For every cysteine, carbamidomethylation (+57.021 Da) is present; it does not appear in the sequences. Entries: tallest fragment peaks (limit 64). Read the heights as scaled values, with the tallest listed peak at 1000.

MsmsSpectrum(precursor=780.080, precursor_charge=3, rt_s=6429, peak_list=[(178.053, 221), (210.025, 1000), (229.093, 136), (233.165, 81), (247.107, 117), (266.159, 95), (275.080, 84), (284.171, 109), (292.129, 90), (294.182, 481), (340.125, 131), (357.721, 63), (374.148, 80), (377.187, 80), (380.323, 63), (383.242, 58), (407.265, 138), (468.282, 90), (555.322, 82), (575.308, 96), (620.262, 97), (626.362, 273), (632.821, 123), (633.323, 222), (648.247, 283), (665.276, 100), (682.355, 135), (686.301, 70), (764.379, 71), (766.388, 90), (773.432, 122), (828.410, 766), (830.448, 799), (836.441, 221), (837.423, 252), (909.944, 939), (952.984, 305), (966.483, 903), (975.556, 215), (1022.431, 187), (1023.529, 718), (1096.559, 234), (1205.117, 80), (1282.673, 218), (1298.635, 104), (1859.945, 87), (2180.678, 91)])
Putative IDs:
  RPTANPVAARDDVYEYIIFK | very likely
Mods: none | Share of listed intensity explained: 35% | Bond coverage: 9 of 19 | Protein: Protein LSM14 homolog car-1 (car-1, Q9XW17) | Position in protein: 49-68 | Taxon: Caenorhabditis elegans
Peaks accounted for: 294.18 = y2, 407.27 = y3, 575.31 = b11++, 632.82 = b12++, 682.36 = b13++, 766.39 = y12++, 828.41 = b15++, 909.94 = b16++, 966.48 = b17++, 1096.56 = b19++

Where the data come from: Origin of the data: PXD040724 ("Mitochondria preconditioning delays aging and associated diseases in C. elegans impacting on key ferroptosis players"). The origin of the sample is Caenorhabditis elegans. The protein sample was treated with trypsin for digestion. Spectra were acquired on Q Exactive.